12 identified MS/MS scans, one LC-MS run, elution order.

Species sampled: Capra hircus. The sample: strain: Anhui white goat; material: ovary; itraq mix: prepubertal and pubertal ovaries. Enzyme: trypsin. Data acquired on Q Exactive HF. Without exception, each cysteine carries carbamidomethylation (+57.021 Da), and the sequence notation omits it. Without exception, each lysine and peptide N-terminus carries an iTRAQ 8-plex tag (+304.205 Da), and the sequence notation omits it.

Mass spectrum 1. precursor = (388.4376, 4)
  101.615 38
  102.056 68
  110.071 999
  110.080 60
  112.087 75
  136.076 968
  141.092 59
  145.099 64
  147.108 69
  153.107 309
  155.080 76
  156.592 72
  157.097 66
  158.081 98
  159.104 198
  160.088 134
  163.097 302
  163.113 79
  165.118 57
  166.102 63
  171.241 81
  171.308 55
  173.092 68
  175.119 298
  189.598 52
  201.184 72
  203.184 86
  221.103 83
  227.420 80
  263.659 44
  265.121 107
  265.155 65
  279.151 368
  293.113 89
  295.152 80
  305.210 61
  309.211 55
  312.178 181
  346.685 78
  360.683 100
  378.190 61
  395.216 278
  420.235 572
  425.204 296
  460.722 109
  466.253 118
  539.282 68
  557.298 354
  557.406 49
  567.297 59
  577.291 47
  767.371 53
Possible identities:
#1 DHYEATAM[+15.9949]HR (confident)
Cleavages seen: 7 of 9
Protein's organism: Capra hircus
Interpreted peaks:
imm E 102.056
imm H 110.071
imm R-NH3 112.087
imm Y 136.076
AT-H2O internal 155.080
y2++ 156.592
AT internal 173.092
y1 175.119
b2++ 279.151
YE internal 293.113
y2-NH3 295.152
whole tag 305.210
y2 312.178
b3++ 360.683
y3-CH4SO 395.216
b1 420.235
b4++ 425.204
b5++ 460.722
y4-CH4SO 466.253
b2-H2O 539.282
b2 557.298
y5-CH4SO 567.297
y7-CH4SO 767.371

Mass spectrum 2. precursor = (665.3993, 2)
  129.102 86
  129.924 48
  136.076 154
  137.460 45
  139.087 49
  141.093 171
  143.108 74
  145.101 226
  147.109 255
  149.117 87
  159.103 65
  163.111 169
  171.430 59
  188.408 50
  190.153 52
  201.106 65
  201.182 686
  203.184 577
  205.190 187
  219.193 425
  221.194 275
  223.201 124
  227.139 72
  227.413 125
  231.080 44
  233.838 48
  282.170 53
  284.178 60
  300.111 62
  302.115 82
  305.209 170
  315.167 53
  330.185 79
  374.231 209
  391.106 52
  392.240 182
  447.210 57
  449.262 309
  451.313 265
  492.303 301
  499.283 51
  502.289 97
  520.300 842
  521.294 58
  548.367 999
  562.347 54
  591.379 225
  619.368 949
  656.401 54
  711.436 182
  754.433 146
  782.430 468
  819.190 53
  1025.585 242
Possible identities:
#1 SGAVYPK (confident)
Cleavages seen: 6 of 6
Interpreted peaks:
imm Y 136.076
whole tag 305.209
b1 392.240
b2 449.262
y1 451.313
a3 492.303
b3-H2O 502.289
b3 520.300
y2 548.367
b4 619.368
p-H2O++ 656.401
y3 711.436
a5 754.433
b5 782.430

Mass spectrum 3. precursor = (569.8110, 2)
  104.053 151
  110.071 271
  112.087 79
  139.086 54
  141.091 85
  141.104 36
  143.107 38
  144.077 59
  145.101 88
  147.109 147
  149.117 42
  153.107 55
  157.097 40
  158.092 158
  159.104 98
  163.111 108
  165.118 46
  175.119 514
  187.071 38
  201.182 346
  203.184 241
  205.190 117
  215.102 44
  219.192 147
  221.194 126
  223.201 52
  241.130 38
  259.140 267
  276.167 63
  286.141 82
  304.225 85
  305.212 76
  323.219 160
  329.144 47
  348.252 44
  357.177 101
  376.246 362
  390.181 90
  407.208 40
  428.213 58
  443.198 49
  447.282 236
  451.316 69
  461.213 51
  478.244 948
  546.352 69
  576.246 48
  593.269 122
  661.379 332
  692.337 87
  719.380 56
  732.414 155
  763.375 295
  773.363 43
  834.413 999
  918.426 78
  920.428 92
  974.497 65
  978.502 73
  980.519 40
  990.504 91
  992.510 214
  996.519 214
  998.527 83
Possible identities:
#1 AAVDAMTR (confident)
Cleavages seen: 7 of 7
Protein's organism: Capra hircus
Interpreted peaks:
imm M 104.053
imm R-NH3 112.087
y1-NH3 158.092
y1 175.119
DA internal 187.071
VD internal 215.102
y2-NH3 259.140
y2 276.167
AVD internal 286.141
whole tag 305.212
a1 348.252
AVDA internal 357.177
b1 376.246
y3-NH3 390.181
y3 407.208
b2 447.282
y4-NH3 461.213
y4 478.244
b3 546.352
y5-NH3 576.246
y5 593.269
b4 661.379
y6 692.337
b5 732.414
y7 763.375

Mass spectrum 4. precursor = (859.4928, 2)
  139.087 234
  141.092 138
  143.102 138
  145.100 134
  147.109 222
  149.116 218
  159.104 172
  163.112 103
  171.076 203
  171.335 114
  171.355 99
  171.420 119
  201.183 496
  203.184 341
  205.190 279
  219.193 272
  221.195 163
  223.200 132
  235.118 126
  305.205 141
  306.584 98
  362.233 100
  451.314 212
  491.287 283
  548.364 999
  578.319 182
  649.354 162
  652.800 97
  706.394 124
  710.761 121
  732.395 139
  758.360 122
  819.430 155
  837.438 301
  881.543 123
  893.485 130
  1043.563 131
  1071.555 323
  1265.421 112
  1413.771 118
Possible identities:
#1 WSATSPHVPK (confident)
Cleavages seen: 6 of 9
Protein's organism: Capra hircus
Interpreted peaks:
y1 451.314
b1 491.287
y2 548.364
b2 578.319
b3 649.354
b4-H2O 732.395
b5-H2O 819.430
b5 837.438
y5 881.543

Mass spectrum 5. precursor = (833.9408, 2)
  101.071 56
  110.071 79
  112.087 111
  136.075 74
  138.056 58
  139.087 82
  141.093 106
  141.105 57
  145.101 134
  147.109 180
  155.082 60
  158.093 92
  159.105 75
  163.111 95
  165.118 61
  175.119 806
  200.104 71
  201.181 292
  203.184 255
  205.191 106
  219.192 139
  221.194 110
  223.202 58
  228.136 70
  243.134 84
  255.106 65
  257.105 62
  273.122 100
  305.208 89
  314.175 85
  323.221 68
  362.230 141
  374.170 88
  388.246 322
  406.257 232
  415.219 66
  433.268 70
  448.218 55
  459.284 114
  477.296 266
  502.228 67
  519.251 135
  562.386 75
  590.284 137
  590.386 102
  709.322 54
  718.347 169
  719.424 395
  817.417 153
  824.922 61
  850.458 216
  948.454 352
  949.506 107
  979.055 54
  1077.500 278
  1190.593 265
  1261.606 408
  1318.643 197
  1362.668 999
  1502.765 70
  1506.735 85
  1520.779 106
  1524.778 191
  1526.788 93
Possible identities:
#1 TALEMVQAAGTDR (confident)
Cleavages seen: 10 of 12
Protein's organism: Capra hircus
Interpreted peaks:
imm Q 101.071
imm R-NH3 112.087
y1-NH3 158.093
y1 175.119
QA internal 200.104
VQ internal 228.136
LE internal 243.134
y2-NH3 273.122
y3-NH3 374.170
b1 406.257
y4 448.218
b2-H2O 459.284
b2 477.296
y5-NH3 502.228
y5 519.251
a3 562.386
y6 590.284
b3 590.386
y7 718.347
b4 719.424
y8 817.417
p-H2O++ 824.922
b5 850.458
y9 948.454
y10 1077.500
y11 1190.593
y12 1261.606

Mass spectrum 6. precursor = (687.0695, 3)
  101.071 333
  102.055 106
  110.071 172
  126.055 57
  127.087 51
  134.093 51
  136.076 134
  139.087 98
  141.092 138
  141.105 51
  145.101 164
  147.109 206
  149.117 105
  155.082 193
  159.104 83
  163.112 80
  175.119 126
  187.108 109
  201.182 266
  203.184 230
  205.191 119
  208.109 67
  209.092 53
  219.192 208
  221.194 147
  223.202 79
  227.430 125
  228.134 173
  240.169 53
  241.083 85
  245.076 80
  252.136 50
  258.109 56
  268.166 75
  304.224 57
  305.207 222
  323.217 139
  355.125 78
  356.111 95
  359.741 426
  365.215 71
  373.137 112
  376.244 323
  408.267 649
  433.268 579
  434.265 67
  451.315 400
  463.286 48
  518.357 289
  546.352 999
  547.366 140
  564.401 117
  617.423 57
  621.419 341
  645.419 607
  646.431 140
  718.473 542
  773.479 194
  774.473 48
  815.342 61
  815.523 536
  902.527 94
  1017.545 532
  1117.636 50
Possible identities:
#1 AGIVQEDVQPPGLK (confident)
Cleavages seen: 12 of 13
Interpreted peaks:
imm Q 101.071
imm E 102.055
PG-CO internal 127.087
PG internal 155.082
VQ internal 228.134
ED internal 245.076
QE internal 258.109
PGL internal 268.166
y4++ 359.741
PPGL internal 365.215
b1 376.244
y5++ 408.267
b2 433.268
y1 451.315
a3 518.357
b3 546.352
y2-NH3 547.366
y2 564.401
a4 617.423
y3 621.419
b4 645.419
y4 718.473
b5 773.479
y5 815.523
b6 902.527
b7 1017.545

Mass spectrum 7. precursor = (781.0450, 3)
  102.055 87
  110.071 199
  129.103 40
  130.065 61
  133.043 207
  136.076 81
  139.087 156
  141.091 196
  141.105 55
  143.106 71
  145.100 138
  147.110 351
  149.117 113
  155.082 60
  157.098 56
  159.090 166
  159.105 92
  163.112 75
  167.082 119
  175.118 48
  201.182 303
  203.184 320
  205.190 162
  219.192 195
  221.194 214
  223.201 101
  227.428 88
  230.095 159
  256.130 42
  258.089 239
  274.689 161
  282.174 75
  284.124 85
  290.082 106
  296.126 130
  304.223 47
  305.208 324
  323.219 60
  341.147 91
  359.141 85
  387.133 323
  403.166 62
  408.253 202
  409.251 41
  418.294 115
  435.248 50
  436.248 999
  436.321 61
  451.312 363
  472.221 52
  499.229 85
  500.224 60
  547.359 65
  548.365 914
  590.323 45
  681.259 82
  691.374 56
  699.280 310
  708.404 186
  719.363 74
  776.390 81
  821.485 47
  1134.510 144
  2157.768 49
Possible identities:
#1 MPGEGWGDPCELCPK (confident)
Cleavages seen: 9 of 14
Interpreted peaks:
imm E 102.055
imm C(cam) 133.043
imm W 159.090
y2++ 274.689
PGE internal 284.124
whole tag 305.208
PCE internal 387.133
a1 408.253
b1 436.248
y1 451.312
y2 548.365
b3 590.323
y3-NH3 691.374
y3 708.404
b4 719.363
b5 776.390
y4 821.485
b8 1134.510

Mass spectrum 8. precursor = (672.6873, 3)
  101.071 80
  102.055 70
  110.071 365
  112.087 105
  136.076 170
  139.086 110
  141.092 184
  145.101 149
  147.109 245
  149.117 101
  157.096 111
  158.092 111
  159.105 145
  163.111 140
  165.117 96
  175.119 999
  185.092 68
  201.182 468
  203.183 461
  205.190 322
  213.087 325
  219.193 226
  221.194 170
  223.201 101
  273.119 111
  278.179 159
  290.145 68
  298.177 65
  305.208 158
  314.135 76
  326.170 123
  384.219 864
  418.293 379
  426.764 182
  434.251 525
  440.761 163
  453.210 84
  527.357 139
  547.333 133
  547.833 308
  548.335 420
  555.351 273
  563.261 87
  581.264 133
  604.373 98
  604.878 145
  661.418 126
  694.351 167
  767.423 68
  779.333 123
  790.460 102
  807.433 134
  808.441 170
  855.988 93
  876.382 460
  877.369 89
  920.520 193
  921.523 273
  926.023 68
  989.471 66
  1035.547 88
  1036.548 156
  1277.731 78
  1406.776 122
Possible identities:
#1 LHPDIFLPSEICDR (confident)
Cleavages seen: 10 of 13
Protein's organism: Capra hircus
Interpreted peaks:
imm E 102.055
imm H 110.071
imm R-NH3 112.087
y1-NH3 158.092
y1 175.119
y2-NH3 273.119
b2++ 278.179
y2 290.145
LPS internal 298.177
whole tag 305.208
PSE internal 314.135
PDI internal 326.170
b4++ 384.219
b1 418.293
b5++ 440.761
a2 527.357
b2 555.351
y4 563.261
b4 767.423
y6 779.333
y7 876.382
y8 989.471

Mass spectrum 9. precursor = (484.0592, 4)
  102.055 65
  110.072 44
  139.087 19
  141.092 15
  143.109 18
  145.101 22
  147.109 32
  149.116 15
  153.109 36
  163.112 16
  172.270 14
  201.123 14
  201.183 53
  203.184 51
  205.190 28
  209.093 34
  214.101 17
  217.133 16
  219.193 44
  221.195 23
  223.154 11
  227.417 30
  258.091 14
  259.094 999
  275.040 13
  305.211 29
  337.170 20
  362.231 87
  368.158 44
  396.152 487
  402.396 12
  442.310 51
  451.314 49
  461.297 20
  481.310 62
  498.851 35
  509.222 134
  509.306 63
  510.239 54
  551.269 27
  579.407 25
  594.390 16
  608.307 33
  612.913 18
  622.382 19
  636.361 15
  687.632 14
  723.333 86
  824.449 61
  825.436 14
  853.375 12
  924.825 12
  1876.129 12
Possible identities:
#1 GFLSDLLKK (probable)
Cleavages seen: 8 of 8
Interpreted peaks:
whole tag 305.211
b1 362.231
y2++ 442.310
y1 451.314
a2 481.310
y3++ 498.851
b2 509.306
a3 594.390
y5++ 612.913
b3 622.382
b5 824.449

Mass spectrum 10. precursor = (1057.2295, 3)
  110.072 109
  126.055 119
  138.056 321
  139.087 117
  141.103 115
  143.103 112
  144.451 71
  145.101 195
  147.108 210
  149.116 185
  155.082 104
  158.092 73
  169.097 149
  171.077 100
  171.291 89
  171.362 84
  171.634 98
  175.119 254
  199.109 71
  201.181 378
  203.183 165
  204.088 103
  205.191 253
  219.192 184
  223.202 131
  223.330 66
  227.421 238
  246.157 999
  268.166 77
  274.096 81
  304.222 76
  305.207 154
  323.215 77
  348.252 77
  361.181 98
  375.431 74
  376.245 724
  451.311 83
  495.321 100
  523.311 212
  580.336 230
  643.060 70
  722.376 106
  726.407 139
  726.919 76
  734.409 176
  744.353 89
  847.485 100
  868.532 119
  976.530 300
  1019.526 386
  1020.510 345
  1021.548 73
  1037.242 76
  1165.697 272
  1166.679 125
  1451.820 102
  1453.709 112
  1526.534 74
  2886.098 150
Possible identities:
#1 AFGPGLEPTGCIVDKPAEFTIDAR (confident)
Cleavages seen: 12 of 23
Interpreted peaks:
PA-CO internal 141.103
GP internal 155.082
y1-NH3 158.092
PA internal 169.097
y1 175.119
y2 246.157
PGL internal 268.166
a1 348.252
y3 361.181
b1 376.245
a2 495.321
b2 523.311
b3 580.336
y6 722.376
y10++ 726.407
b5 734.409
b6 847.485
b7 976.530
y9 1019.526
y10 1451.820

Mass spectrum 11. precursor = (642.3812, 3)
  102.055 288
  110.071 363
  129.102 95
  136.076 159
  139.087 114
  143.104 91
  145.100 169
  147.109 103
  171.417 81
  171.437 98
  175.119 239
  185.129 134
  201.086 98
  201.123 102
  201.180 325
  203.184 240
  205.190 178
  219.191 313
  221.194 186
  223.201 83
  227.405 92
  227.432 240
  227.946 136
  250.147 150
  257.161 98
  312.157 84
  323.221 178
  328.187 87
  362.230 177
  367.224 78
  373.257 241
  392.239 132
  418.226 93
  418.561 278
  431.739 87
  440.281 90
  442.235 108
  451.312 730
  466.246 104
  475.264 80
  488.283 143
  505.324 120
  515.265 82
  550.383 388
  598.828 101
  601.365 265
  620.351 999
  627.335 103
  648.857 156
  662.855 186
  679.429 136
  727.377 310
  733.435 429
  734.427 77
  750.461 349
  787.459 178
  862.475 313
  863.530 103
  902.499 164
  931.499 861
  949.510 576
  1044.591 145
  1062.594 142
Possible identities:
#1 SLDLESIIAEVK (confident)
Cleavages seen: 11 of 11
Interpreted peaks:
imm E 102.055
AE internal 201.086
SI internal 201.123
y4-NH3++ 367.224
b1 392.239
y1 451.312
b2 505.324
y2 550.383
b3 620.351
y3 679.429
b4 733.435
y4 750.461
b5 862.475
y5 863.530
b6-H2O 931.499
b6 949.510
b7-H2O 1044.591
b7 1062.594

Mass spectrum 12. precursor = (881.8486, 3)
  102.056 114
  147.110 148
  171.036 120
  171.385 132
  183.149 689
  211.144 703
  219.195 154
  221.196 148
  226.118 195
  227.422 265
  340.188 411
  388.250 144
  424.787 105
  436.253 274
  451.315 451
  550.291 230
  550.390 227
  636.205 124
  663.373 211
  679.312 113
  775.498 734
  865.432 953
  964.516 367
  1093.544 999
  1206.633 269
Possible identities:
#1 MNLSDVELIPLPLEPQVK (confident)
Cleavages seen: 10 of 17
Interpreted peaks:
imm E 102.056
IP-CO internal 183.149
IP internal 211.144
PQ internal 226.118
PLE internal 340.188
y4++ 388.250
b1 436.253
y1 451.315
b2 550.291
y2 550.390
b3 663.373
y4 775.498
b5 865.432
b6 964.516
b7 1093.544
b8 1206.633